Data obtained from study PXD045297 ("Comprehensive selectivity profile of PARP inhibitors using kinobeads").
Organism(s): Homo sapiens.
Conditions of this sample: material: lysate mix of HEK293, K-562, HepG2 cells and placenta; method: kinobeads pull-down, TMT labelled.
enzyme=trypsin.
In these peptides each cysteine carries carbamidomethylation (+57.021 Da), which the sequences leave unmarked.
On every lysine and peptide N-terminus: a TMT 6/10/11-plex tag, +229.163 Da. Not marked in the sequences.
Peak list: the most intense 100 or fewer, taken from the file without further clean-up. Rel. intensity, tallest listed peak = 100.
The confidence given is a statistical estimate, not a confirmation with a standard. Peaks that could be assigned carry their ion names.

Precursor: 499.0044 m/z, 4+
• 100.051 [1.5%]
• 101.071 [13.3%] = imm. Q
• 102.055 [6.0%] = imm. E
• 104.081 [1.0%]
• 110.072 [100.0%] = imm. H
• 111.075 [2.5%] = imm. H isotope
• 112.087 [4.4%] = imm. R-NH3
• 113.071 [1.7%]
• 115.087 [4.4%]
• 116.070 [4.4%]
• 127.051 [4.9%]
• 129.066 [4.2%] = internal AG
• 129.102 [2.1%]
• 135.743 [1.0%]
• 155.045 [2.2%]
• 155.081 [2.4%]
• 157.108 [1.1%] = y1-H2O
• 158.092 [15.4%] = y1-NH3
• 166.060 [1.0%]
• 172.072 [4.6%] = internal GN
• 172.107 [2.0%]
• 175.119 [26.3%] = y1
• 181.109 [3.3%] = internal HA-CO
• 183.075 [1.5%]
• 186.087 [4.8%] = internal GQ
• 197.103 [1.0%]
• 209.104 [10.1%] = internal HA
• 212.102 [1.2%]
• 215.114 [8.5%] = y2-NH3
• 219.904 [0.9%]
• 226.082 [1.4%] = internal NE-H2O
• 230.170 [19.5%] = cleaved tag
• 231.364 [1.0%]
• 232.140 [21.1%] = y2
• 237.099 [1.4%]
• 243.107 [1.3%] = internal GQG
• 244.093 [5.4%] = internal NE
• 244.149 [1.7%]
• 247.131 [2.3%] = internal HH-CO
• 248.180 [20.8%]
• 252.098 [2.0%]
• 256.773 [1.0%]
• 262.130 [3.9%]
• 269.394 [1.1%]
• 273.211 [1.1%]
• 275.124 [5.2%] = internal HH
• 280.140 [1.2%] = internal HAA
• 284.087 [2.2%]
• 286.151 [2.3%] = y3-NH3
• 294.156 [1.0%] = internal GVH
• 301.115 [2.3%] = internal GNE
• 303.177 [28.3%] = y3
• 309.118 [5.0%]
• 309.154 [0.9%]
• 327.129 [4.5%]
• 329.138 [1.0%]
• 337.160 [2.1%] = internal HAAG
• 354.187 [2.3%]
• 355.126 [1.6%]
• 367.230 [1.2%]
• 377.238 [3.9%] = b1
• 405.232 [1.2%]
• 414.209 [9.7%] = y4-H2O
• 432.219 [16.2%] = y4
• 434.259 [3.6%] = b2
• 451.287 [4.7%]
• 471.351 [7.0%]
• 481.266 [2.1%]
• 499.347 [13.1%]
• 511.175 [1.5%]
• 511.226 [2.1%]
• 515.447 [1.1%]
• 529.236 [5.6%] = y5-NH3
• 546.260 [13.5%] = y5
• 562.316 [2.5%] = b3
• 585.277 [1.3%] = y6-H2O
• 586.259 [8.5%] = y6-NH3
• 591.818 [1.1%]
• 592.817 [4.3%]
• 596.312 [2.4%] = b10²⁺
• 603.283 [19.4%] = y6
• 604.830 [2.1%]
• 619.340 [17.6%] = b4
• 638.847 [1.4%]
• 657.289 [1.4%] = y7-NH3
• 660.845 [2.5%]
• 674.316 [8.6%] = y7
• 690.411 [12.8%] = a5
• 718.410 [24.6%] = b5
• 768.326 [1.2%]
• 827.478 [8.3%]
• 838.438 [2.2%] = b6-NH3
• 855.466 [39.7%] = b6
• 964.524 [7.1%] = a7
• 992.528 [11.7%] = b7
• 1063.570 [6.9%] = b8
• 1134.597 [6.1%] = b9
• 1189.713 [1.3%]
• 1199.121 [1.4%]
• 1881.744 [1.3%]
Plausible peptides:
  FGQGVHHAAGQAGNEAGR, 0.99
Modified residues: only the fixed ones
Elemental formula: C81[13C]4H130N29[15N]O26
Explained intensity: 78%
Bond coverage: 17 of 17
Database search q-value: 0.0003
Stretches of unproven order: none